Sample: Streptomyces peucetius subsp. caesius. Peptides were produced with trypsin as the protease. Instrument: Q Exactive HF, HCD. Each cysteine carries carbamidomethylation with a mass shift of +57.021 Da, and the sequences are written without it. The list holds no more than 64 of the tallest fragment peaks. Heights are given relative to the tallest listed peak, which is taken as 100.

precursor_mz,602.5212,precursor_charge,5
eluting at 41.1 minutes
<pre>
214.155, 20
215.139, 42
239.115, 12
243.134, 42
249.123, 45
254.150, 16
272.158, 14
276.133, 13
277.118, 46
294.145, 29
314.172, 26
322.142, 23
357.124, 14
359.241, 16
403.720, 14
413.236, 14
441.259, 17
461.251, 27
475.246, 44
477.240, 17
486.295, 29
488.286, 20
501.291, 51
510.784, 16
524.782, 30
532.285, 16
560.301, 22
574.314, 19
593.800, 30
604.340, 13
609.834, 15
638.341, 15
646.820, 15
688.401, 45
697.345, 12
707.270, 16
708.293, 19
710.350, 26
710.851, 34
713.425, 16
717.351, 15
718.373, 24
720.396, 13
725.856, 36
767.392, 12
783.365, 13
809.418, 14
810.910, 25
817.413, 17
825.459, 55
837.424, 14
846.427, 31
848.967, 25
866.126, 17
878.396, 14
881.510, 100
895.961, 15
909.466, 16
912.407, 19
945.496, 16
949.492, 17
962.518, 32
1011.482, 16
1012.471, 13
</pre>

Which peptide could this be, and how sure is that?
AVLEAVGDRAHVVAGIGTNDTHHSIELAR
How sure: confident, 99%

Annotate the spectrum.
254.150 int(IGT-H2O)
272.158 int(IGT)
314.172 int(LEA)
359.241 y3
413.236 b4
488.286 y4
532.285 y9++
560.301 b11++
609.834 b12++
646.820 y11++
688.401 y6
697.345 y12++
725.856 y13++
809.418 y23+++
810.910 y15++
825.459 y7
837.424 y16-H2O++
846.427 y16++
895.961 y17++
945.496 y18++
962.518 y8

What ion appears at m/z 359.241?
Peak m/z 359.241 -> y3: the last 3 residues (LAR), charge 1+.

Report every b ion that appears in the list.
b4, b11 and b12.